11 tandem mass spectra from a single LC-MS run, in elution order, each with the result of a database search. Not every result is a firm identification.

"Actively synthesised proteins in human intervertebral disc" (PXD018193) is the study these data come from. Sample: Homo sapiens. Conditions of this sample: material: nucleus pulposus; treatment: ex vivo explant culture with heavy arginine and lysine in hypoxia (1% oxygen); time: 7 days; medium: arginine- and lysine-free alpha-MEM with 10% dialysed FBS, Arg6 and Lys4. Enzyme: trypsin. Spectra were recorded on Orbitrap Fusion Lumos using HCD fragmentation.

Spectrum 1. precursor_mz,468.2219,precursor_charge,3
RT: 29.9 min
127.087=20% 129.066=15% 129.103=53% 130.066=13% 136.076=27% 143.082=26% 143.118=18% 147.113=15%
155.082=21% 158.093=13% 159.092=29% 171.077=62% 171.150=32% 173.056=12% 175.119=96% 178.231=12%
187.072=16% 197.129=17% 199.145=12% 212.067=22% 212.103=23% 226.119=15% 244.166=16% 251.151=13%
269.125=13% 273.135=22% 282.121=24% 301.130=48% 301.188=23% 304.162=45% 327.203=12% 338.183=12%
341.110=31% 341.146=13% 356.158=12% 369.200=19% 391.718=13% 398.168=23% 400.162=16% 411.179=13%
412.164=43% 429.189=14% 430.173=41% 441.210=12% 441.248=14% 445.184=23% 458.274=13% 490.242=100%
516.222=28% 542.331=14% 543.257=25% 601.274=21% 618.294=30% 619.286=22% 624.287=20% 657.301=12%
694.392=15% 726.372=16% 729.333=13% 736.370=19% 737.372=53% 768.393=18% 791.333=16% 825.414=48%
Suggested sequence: HYQ(+0.98)INQQWER
Match probability: 0.85
Other candidates: HYQIN(+0.98)QQWER (0.10)
Localization is not certain.
Matched peaks, assuming the first:
127.087=20% [?] 129.066=15% [?] 129.103=53% [?] 130.066=13% [?] 136.076=27% [immonium Y] 143.082=26% [?] 143.118=18% [?] 147.113=15% [?]
155.082=21% [?] 158.093=13% [y1-NH3] 159.092=29% [immonium W] 171.077=62% [?] 171.150=32% [?] 173.056=12% [?] 175.119=96% [y1] 178.231=12% [?]
187.072=16% [?] 197.129=17% [?] 199.145=12% [?] 212.067=22% [?] 212.103=23% [?] 226.119=15% [?] 244.166=16% [?] 251.151=13% [?]
269.125=13% [?] 273.135=22% [a2] 282.121=24% [?] 301.130=48% [b2] 301.188=23% [?] 304.162=45% [y2] 327.203=12% [?] 338.183=12% [?]
341.110=31% [?] 341.146=13% [?] 356.158=12% [?] 369.200=19% [?] 391.718=13% [?] 398.168=23% [?] 400.162=16% [?] 411.179=13% [?]
412.164=43% [b3-H2O] 429.189=14% [?] 430.173=41% [b3] 441.210=12% [?] 441.248=14% [?] 445.184=23% [?] 458.274=13% [?] 490.242=100% [y3]
516.222=28% [?] 542.331=14% [?] 543.257=25% [b4] 601.274=21% [y4-NH3] 618.294=30% [?] 619.286=22% [?] 624.287=20% [?] 657.301=12% [b5]
694.392=15% [?] 726.372=16% [?] 729.333=13% [y5-NH3] 736.370=19% [?] 737.372=53% [?] 768.393=18% [?] 791.333=16% [?] 825.414=48% [?]

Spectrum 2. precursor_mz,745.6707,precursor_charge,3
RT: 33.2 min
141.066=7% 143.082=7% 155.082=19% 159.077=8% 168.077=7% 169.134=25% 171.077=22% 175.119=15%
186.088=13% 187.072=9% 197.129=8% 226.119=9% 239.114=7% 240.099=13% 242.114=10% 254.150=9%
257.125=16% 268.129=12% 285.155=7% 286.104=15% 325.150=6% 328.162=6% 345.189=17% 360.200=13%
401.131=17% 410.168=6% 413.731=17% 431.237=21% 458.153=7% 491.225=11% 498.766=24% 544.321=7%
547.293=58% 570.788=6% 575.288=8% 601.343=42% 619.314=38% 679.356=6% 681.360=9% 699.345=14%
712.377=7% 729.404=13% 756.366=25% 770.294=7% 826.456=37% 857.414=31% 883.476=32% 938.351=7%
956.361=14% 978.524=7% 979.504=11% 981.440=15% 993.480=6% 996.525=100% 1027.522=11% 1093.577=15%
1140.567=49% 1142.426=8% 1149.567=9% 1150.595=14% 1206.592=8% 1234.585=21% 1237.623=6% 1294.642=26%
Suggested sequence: GEP(+15.99)GDDGPSGAEGPP(+15.99)GPQGLAGQR
Match probability: 0.70
Matched peaks:
141.066=7% [?] 143.082=7% [int. P(+15.99)G-CO] 155.082=19% [int. GP] 159.077=8% [a2] 168.077=7% [?] 169.134=25% [?] 171.077=22% [int. P(+15.99)G] 175.119=15% [y1]
186.088=13% [int. QG] 187.072=9% [b2] 197.129=8% [?] 226.119=9% [int. PQ] 239.114=7% [?] 240.099=13% [?] 242.114=10% [int. GPS] 254.150=9% [?]
257.125=16% [int. AGQ] 268.129=12% [int. GPP(+15.99)] 285.155=7% [?] 286.104=15% [int. P(+15.99)GD] 325.150=6% [int. GPP(+15.99)G] 328.162=6% [?] 345.189=17% [?] 360.200=13% [y3]
401.131=17% [int. P(+15.99)GDD] 410.168=6% [?] 413.731=17% [y8^2] 431.237=21% [y4] 458.153=7% [int. P(+15.99)GDDG] 491.225=11% [?] 498.766=24% [y10^2] 544.321=7% [y5]
547.293=58% [y11^2] 570.788=6% [?] 575.288=8% [?] 601.343=42% [y6] 619.314=38% [?] 679.356=6% [?] 681.360=9% [?] 699.345=14% [?]
712.377=7% [y7-NH3] 729.404=13% [y7] 756.366=25% [?] 770.294=7% [?] 826.456=37% [y8] 857.414=31% [?] 883.476=32% [y9] 938.351=7% [b11-H2O]
956.361=14% [b11] 978.524=7% [?] 979.504=11% [y10-NH3] 981.440=15% [?] 993.480=6% [?] 996.525=100% [y10] 1027.522=11% [?] 1093.577=15% [y11]
1140.567=49% [?] 1142.426=8% [b13] 1149.567=9% [?] 1150.595=14% [y12] 1206.592=8% [?] 1234.585=21% [?] 1237.623=6% [?] 1294.642=26% [?]

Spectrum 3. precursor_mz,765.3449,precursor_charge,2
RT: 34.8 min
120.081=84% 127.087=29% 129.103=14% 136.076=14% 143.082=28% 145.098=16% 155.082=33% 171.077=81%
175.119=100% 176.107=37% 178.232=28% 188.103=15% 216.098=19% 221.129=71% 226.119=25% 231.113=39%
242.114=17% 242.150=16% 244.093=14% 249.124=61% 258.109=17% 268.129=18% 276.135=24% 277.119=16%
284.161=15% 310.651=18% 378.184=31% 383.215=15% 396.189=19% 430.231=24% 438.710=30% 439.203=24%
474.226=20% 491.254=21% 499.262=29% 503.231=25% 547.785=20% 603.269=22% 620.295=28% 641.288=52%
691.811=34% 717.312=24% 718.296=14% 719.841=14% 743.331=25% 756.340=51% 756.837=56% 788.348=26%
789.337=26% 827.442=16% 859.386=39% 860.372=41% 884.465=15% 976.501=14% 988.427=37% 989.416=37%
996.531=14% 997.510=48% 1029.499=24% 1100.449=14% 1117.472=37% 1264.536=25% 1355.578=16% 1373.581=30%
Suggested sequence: FTFQEAAN(+0.98)EC(+57.02)RR
Match probability: 0.75
Other candidates: FTFQ(+0.98)EAANEC(+57.02)RR (0.20)
Localization is not certain.
Matched peaks, assuming the first:
120.081=84% [immonium F] 127.087=29% [?] 129.103=14% [?] 136.076=14% [?] 143.082=28% [int. AA] 145.098=16% [?] 155.082=33% [?] 171.077=81% [?]
175.119=100% [y1] 176.107=37% [?] 178.232=28% [?] 188.103=15% [?] 216.098=19% [?] 221.129=71% [a2] 226.119=25% [?] 231.113=39% [b2-H2O]
242.114=17% [?] 242.150=16% [?] 244.093=14% [?] 249.124=61% [b2] 258.109=17% [int. QE] 268.129=18% [?] 276.135=24% [int. FQ] 277.119=16% [?]
284.161=15% [?] 310.651=18% [?] 378.184=31% [b3-H2O] 383.215=15% [?] 396.189=19% [b3] 430.231=24% [?] 438.710=30% [?] 439.203=24% [y7^2]
474.226=20% [y3-NH3] 491.254=21% [y3] 499.262=29% [?] 503.231=25% [?] 547.785=20% [?] 603.269=22% [y4-NH3] 620.295=28% [y4] 641.288=52% [y10^2]
691.811=34% [y11^2] 717.312=24% [y5-H2O] 718.296=14% [y5-NH3] 719.841=14% [?] 743.331=25% [?] 756.340=51% [precursor-H2O^2] 756.837=56% [precursor-NH3^2] 788.348=26% [y6-H2O]
789.337=26% [y6-NH3] 827.442=16% [?] 859.386=39% [y7-H2O] 860.372=41% [y7-NH3] 884.465=15% [?] 976.501=14% [?] 988.427=37% [y8-H2O] 989.416=37% [y8-NH3]
996.531=14% [?] 997.510=48% [?] 1029.499=24% [?] 1100.449=14% [?] 1117.472=37% [y9-NH3] 1264.536=25% [y10-NH3] 1355.578=16% [b11] 1373.581=30% [?]

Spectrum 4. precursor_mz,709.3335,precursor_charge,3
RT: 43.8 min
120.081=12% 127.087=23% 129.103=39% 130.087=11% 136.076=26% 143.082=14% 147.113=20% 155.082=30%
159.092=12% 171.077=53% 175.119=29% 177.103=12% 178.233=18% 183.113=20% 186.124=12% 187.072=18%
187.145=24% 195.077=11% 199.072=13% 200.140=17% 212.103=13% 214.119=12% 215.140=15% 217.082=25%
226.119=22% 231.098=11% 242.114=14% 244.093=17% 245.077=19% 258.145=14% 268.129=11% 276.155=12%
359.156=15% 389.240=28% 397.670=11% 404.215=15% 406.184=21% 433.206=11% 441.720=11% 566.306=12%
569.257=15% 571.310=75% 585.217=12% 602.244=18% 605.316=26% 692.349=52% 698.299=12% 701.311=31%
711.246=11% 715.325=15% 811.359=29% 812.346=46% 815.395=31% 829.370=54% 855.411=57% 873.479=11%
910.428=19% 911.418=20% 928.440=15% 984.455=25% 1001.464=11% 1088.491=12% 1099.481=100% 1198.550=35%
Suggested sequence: QVKDN(+0.98)ENVVN(+0.98)EYSSELEK
Match probability: 0.75
Other candidates: Q(+0.98)VKDNENVVN(+0.98)EYSSELEK (0.10)
Localization is not certain.
Matched peaks, assuming the first:
120.081=12% [?] 127.087=23% [?] 129.103=39% [y1-H2O] 130.087=11% [y1-NH3] 136.076=26% [immonium Y] 143.082=14% [?] 147.113=20% [y1] 155.082=30% [?]
159.092=12% [?] 171.077=53% [?] 175.119=29% [?] 177.103=12% [?] 178.233=18% [?] 183.113=20% [?] 186.124=12% [int. NV-CO] 187.072=18% [?]
187.145=24% [?] 195.077=11% [?] 199.072=13% [int. SE-H2O] 200.140=17% [a2] 212.103=13% [?] 214.119=12% [int. NV] 215.140=15% [?] 217.082=25% [int. SE]
226.119=22% [?] 231.098=11% [?] 242.114=14% [?] 244.093=17% [int. EN] 245.077=19% [int. N(+0.98)E] 258.145=14% [y2-H2O] 268.129=11% [?] 276.155=12% [y2]
359.156=15% [int. KDN(+0.98)] 389.240=28% [y3] 397.670=11% [?] 404.215=15% [?] 406.184=21% [b7-H2O^2] 433.206=11% [?] 441.720=11% [?] 566.306=12% [?]
569.257=15% [b5-NH3] 571.310=75% [?] 585.217=12% [?] 602.244=18% [?] 605.316=26% [y5] 692.349=52% [y6] 698.299=12% [b6-NH3] 701.311=31% [?]
711.246=11% [?] 715.325=15% [b6] 811.359=29% [b7-H2O] 812.346=46% [b7-NH3] 815.395=31% [?] 829.370=54% [b7] 855.411=57% [y7] 873.479=11% [?]
910.428=19% [b8-H2O] 911.418=20% [b8-NH3] 928.440=15% [b8] 984.455=25% [y8] 1001.464=11% [?] 1088.491=12% [?] 1099.481=100% [y9] 1198.550=35% [y10]

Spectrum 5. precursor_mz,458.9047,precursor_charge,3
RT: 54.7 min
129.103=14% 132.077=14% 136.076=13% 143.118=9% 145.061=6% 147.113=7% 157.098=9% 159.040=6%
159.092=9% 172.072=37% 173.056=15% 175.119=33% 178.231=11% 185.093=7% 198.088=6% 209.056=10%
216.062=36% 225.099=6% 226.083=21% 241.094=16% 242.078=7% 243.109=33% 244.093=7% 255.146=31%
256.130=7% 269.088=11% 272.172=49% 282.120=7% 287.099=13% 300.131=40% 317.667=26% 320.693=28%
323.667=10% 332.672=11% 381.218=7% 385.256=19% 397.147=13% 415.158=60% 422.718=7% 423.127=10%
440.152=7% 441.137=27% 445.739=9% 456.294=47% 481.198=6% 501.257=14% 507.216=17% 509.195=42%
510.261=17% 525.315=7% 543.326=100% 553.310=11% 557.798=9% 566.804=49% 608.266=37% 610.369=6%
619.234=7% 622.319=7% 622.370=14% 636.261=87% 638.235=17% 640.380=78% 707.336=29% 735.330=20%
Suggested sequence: NQLEEVPSALPR with a sodium ion in place of a proton (+21.982 Da) (unlocalised)
Match probability: 0.90
Matched peaks:
129.103=14% [?] 132.077=14% [?] 136.076=13% [?] 143.118=9% [?] 145.061=6% [?] 147.113=7% [?] 157.098=9% [int. PS-CO] 159.040=6% [?]
159.092=9% [?] 172.072=37% [?] 173.056=15% [?] 175.119=33% [y1] 178.231=11% [?] 185.093=7% [int. PS] 198.088=6% [?] 209.056=10% [?]
216.062=36% [?] 225.099=6% [b2-H2O] 226.083=21% [b2-NH3] 241.094=16% [?] 242.078=7% [?] 243.109=33% [b2] 244.093=7% [?] 255.146=31% [y2-NH3]
256.130=7% [int. PSA] 269.088=11% [?] 272.172=49% [y2] 282.120=7% [?] 287.099=13% [?] 300.131=40% [?] 317.667=26% [?] 320.693=28% [y6^2]
323.667=10% [?] 332.672=11% [?] 381.218=7% [?] 385.256=19% [y3] 397.147=13% [?] 415.158=60% [?] 422.718=7% [?] 423.127=10% [?]
440.152=7% [?] 441.137=27% [?] 445.739=9% [y8^2] 456.294=47% [y4] 481.198=6% [?] 501.257=14% [y9-H2O^2] 507.216=17% [?] 509.195=42% [?]
510.261=17% [y9^2] 525.315=7% [y5-H2O] 543.326=100% [y5] 553.310=11% [?] 557.798=9% [y10-H2O^2] 566.804=49% [y10^2] 608.266=37% [a5] 610.369=6% [?]
619.234=7% [b5-NH3] 622.319=7% [y11-NH3^2] 622.370=14% [y6-H2O] 636.261=87% [b5] 638.235=17% [?] 640.380=78% [y6] 707.336=29% [a6] 735.330=20% [b6]

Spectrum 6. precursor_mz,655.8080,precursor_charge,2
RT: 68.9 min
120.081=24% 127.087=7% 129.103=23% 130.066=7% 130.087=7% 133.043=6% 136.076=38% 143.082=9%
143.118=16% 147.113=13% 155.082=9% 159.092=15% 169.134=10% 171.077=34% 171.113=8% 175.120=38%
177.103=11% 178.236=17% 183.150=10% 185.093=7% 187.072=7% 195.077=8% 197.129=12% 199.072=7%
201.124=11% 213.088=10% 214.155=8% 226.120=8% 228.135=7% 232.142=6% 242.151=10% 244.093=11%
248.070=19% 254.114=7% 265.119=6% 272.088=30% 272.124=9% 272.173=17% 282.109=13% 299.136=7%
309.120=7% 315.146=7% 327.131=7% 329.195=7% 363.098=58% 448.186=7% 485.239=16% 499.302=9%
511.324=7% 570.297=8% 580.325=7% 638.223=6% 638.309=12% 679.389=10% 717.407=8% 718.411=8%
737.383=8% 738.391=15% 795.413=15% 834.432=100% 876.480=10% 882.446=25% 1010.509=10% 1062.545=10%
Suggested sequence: GDQGASGPAGPSGPR
Match probability: 0.90
Matched peaks:
120.081=24% [?] 127.087=7% [?] 129.103=23% [?] 130.066=7% [?] 130.087=7% [?] 133.043=6% [?] 136.076=38% [?] 143.082=9% [?]
143.118=16% [?] 147.113=13% [?] 155.082=9% [?] 159.092=15% [?] 169.134=10% [?] 171.077=34% [?] 171.113=8% [?] 175.120=38% [y1]
177.103=11% [?] 178.236=17% [?] 183.150=10% [?] 185.093=7% [?] 187.072=7% [?] 195.077=8% [?] 197.129=12% [?] 199.072=7% [?]
201.124=11% [?] 213.088=10% [?] 214.155=8% [?] 226.120=8% [?] 228.135=7% [?] 232.142=6% [?] 242.151=10% [?] 244.093=11% [?]
248.070=19% [?] 254.114=7% [?] 265.119=6% [?] 272.088=30% [?] 272.124=9% [?] 272.173=17% [y2] 282.109=13% [?] 299.136=7% [?]
309.120=7% [?] 315.146=7% [?] 327.131=7% [?] 329.195=7% [y3] 363.098=58% [?] 448.186=7% [?] 485.239=16% [?] 499.302=9% [?]
511.324=7% [?] 570.297=8% [y6] 580.325=7% [?] 638.223=6% [?] 638.309=12% [?] 679.389=10% [?] 717.407=8% [?] 718.411=8% [?]
737.383=8% [?] 738.391=15% [y8] 795.413=15% [y9] 834.432=100% [?] 876.480=10% [?] 882.446=25% [y10] 1010.509=10% [y12] 1062.545=10% [?]

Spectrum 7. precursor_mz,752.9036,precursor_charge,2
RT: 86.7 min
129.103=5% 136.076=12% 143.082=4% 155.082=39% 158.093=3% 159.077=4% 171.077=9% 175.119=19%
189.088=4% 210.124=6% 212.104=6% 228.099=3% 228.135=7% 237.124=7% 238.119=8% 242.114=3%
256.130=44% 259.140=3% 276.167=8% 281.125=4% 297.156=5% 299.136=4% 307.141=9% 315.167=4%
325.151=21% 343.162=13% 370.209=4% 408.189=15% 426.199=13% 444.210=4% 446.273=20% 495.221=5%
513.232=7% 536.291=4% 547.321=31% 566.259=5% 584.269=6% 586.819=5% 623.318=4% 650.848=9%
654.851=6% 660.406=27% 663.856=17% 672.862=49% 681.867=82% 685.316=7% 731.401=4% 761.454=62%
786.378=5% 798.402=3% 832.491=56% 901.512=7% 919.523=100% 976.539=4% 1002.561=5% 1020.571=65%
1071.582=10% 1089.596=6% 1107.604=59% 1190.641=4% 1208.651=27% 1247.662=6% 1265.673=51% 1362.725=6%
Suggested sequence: (+43.01)-VPGTSTSATLTGLTR
Match probability: 0.85
Matched peaks:
129.103=5% [?] 136.076=12% [?] 143.082=4% [b1] 155.082=39% [int. PG] 158.093=3% [y1-NH3] 159.077=4% [int. GT] 171.077=9% [int. TS-H2O] 175.119=19% [y1]
189.088=4% [int. TS] 210.124=6% [?] 212.104=6% [?] 228.099=3% [?] 228.135=7% [?] 237.124=7% [?] 238.119=8% [int. PGT-H2O] 242.114=3% [?]
256.130=44% [int. PGT] 259.140=3% [y2-NH3] 276.167=8% [y2] 281.125=4% [?] 297.156=5% [b3] 299.136=4% [?] 307.141=9% [?] 315.167=4% [?]
325.151=21% [?] 343.162=13% [int. PGTS] 370.209=4% [?] 408.189=15% [?] 426.199=13% [?] 444.210=4% [int. PGTST] 446.273=20% [y4] 495.221=5% [?]
513.232=7% [?] 536.291=4% [?] 547.321=31% [y5] 566.259=5% [?] 584.269=6% [?] 586.819=5% [?] 623.318=4% [?] 650.848=9% [?]
654.851=6% [?] 660.406=27% [y6] 663.856=17% [?] 672.862=49% [y14-H2O^2] 681.867=82% [y14^2] 685.316=7% [?] 731.401=4% [?] 761.454=62% [y7]
786.378=5% [?] 798.402=3% [?] 832.491=56% [y8] 901.512=7% [y9-H2O] 919.523=100% [y9] 976.539=4% [?] 1002.561=5% [y10-H2O] 1020.571=65% [y10]
1071.582=10% [?] 1089.596=6% [y11-H2O] 1107.604=59% [y11] 1190.641=4% [y12-H2O] 1208.651=27% [y12] 1247.662=6% [y13-H2O] 1265.673=51% [y13] 1362.725=6% [y14]

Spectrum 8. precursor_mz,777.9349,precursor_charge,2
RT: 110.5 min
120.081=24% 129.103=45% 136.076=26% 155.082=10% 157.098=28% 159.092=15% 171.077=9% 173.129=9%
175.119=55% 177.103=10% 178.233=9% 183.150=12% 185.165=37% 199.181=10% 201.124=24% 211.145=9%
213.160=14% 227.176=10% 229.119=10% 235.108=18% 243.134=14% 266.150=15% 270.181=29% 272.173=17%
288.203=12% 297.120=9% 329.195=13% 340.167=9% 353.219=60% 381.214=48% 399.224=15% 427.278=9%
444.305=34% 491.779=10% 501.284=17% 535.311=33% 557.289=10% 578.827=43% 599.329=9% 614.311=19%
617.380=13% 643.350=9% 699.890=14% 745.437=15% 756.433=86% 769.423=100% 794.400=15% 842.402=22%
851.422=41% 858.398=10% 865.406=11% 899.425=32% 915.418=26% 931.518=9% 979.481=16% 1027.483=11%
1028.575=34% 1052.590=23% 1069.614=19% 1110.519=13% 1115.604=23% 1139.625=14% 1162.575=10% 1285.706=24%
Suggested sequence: (+43.01)-LLESPATALGDIRR
Match probability: 0.40
Matched peaks:
120.081=24% [?] 129.103=45% [a1] 136.076=26% [?] 155.082=10% [?] 157.098=28% [b1] 159.092=15% [?] 171.077=9% [?] 173.129=9% [?]
175.119=55% [y1] 177.103=10% [?] 178.233=9% [?] 183.150=12% [?] 185.165=37% [?] 199.181=10% [?] 201.124=24% [?] 211.145=9% [?]
213.160=14% [?] 227.176=10% [?] 229.119=10% [?] 235.108=18% [?] 243.134=14% [?] 266.150=15% [?] 270.181=29% [b2] 272.173=17% [?]
288.203=12% [?] 297.120=9% [?] 329.195=13% [?] 340.167=9% [?] 353.219=60% [?] 381.214=48% [b3-H2O] 399.224=15% [b3] 427.278=9% [y3-NH3]
444.305=34% [y3] 491.779=10% [?] 501.284=17% [?] 535.311=33% [y10^2] 557.289=10% [?] 578.827=43% [y11^2] 599.329=9% [y5-NH3] 614.311=19% [?]
617.380=13% [?] 643.350=9% [y12^2] 699.890=14% [y13^2] 745.437=15% [?] 756.433=86% [?] 769.423=100% [precursor-NH3^2] 794.400=15% [?] 842.402=22% [?]
851.422=41% [?] 858.398=10% [?] 865.406=11% [?] 899.425=32% [?] 915.418=26% [?] 931.518=9% [?] 979.481=16% [?] 1027.483=11% [?]
1028.575=34% [?] 1052.590=23% [y10-NH3] 1069.614=19% [y10] 1110.519=13% [?] 1115.604=23% [?] 1139.625=14% [y11-NH3] 1162.575=10% [?] 1285.706=24% [?]

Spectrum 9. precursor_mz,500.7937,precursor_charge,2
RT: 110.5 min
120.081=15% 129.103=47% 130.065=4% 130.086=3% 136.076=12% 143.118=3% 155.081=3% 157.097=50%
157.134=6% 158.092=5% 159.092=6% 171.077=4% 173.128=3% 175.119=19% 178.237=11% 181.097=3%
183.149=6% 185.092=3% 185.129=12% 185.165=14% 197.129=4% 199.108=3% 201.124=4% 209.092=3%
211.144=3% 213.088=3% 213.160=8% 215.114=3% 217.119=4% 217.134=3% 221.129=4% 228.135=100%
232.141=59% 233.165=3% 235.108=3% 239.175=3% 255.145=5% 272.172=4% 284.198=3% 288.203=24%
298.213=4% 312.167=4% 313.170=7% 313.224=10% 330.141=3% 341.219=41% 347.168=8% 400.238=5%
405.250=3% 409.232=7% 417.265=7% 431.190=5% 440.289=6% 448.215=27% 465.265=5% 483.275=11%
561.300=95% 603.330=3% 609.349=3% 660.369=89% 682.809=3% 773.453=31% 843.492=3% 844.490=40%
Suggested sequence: (+43.01)-IALVITDGR
Match probability: 0.90
Matched peaks:
120.081=15% [?] 129.103=47% [a1] 130.065=4% [?] 130.086=3% [?] 136.076=12% [?] 143.118=3% [?] 155.081=3% [?] 157.097=50% [b1]
157.134=6% [int. AL-CO] 158.092=5% [y1-NH3] 159.092=6% [?] 171.077=4% [?] 173.128=3% [?] 175.119=19% [y1] 178.237=11% [?] 181.097=3% [?]
183.149=6% [?] 185.092=3% [?] 185.129=12% [int. AL] 185.165=14% [int. LV-CO] 197.129=4% [?] 199.108=3% [?] 201.124=4% [?] 209.092=3% [?]
211.144=3% [?] 213.088=3% [?] 213.160=8% [int. LV] 215.114=3% [y2-NH3] 217.119=4% [?] 217.134=3% [?] 221.129=4% [?] 228.135=100% [b2]
232.141=59% [y2] 233.165=3% [?] 235.108=3% [?] 239.175=3% [?] 255.145=5% [?] 272.172=4% [?] 284.198=3% [int. ALV] 288.203=24% [?]
298.213=4% [?] 312.167=4% [?] 313.170=7% [?] 313.224=10% [a3] 330.141=3% [y3-NH3] 341.219=41% [b3] 347.168=8% [y3] 400.238=5% [?]
405.250=3% [?] 409.232=7% [?] 417.265=7% [?] 431.190=5% [y4-NH3] 440.289=6% [b4] 448.215=27% [y4] 465.265=5% [?] 483.275=11% [?]
561.300=95% [y5] 603.330=3% [?] 609.349=3% [?] 660.369=89% [y6] 682.809=3% [?] 773.453=31% [y7] 843.492=3% [?] 844.490=40% [y8]

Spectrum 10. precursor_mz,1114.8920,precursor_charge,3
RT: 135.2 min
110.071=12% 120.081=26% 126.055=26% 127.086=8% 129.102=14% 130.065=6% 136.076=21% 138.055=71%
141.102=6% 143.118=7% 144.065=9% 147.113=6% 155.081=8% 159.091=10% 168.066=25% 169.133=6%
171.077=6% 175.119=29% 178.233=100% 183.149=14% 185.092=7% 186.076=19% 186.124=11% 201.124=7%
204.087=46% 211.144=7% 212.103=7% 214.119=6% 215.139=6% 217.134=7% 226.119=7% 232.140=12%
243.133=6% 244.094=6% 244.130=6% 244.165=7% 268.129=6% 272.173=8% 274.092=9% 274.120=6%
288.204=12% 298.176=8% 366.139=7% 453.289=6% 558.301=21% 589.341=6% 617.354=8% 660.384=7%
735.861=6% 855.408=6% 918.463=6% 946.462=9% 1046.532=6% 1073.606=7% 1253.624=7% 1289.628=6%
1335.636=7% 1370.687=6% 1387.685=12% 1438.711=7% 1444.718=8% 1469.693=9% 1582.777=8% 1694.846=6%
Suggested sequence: NVPLSSGSGFIMSEAGLIITN(+0.98)AHVVSSN(+0.98)SAAPGR
Match probability: 0.60
Matched peaks:
110.071=12% [immonium H] 120.081=26% [immonium F] 126.055=26% [?] 127.086=8% [?] 129.102=14% [?] 130.065=6% [?] 136.076=21% [?] 138.055=71% [?]
141.102=6% [?] 143.118=7% [?] 144.065=9% [?] 147.113=6% [?] 155.081=8% [?] 159.091=10% [?] 168.066=25% [?] 169.133=6% [?]
171.077=6% [?] 175.119=29% [y1] 178.233=100% [?] 183.149=14% [?] 185.092=7% [?] 186.076=19% [?] 186.124=11% [a2] 201.124=7% [?]
204.087=46% [?] 211.144=7% [?] 212.103=7% [?] 214.119=6% [b2] 215.139=6% [?] 217.134=7% [?] 226.119=7% [?] 232.140=12% [y2]
243.133=6% [?] 244.094=6% [?] 244.130=6% [?] 244.165=7% [?] 268.129=6% [?] 272.173=8% [?] 274.092=9% [?] 274.120=6% [?]
288.204=12% [?] 298.176=8% [?] 366.139=7% [?] 453.289=6% [?] 558.301=21% [y6] 589.341=6% [?] 617.354=8% [?] 660.384=7% [?]
735.861=6% [?] 855.408=6% [?] 918.463=6% [a10] 946.462=9% [b10] 1046.532=6% [?] 1073.606=7% [?] 1253.624=7% [y13] 1289.628=6% [?]
1335.636=7% [?] 1370.687=6% [?] 1387.685=12% [?] 1438.711=7% [?] 1444.718=8% [?] 1469.693=9% [y15] 1582.777=8% [y16] 1694.846=6% [?]

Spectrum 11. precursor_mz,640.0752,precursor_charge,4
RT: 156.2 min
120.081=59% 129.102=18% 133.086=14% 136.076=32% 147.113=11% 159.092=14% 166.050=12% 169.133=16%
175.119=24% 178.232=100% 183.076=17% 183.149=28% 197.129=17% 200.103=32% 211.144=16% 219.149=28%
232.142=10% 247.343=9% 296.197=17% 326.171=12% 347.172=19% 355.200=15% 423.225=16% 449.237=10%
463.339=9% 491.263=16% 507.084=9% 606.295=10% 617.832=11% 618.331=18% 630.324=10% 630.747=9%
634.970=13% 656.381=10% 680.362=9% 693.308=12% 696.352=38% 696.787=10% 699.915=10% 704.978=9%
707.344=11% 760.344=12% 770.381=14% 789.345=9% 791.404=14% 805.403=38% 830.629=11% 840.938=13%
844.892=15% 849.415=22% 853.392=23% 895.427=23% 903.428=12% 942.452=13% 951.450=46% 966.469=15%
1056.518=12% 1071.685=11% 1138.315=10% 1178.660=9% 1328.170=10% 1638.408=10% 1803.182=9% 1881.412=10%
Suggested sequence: AQFVPLPVSVSVEFAVAATDC(+57.02)IAK with a potassium ion in place of a proton (+37.956 Da); the site is not settled
Match probability: 0.40
Matched peaks:
120.081=59% [immonium F] 129.102=18% [y1-H2O] 133.086=14% [?] 136.076=32% [?] 147.113=11% [y1] 159.092=14% [?] 166.050=12% [?] 169.133=16% [?]
175.119=24% [?] 178.232=100% [?] 183.076=17% [b2-NH3] 183.149=28% [?] 197.129=17% [?] 200.103=32% [b2] 211.144=16% [?] 219.149=28% [?]
232.142=10% [?] 247.343=9% [?] 296.197=17% [?] 326.171=12% [?] 347.172=19% [b3] 355.200=15% [?] 423.225=16% [?] 449.237=10% [?]
463.339=9% [?] 491.263=16% [y4] 507.084=9% [?] 606.295=10% [y5] 617.832=11% [?] 618.331=18% [?] 630.324=10% [?] 630.747=9% [?]
634.970=13% [?] 656.381=10% [b6] 680.362=9% [?] 693.308=12% [?] 696.352=38% [?] 696.787=10% [?] 699.915=10% [?] 704.978=9% [?]
707.344=11% [y6] 760.344=12% [y14^2] 770.381=14% [?] 789.345=9% [?] 791.404=14% [?] 805.403=38% [?] 830.629=11% [?] 840.938=13% [?]
844.892=15% [y16-NH3^2] 849.415=22% [y8] 853.392=23% [y16^2] 895.427=23% [?] 903.428=12% [?] 942.452=13% [y18-H2O^2] 951.450=46% [y18^2] 966.469=15% [?]
1056.518=12% [y20^2] 1071.685=11% [?] 1138.315=10% [?] 1178.660=9% [?] 1328.170=10% [?] 1638.408=10% [?] 1803.182=9% [?] 1881.412=10% [?]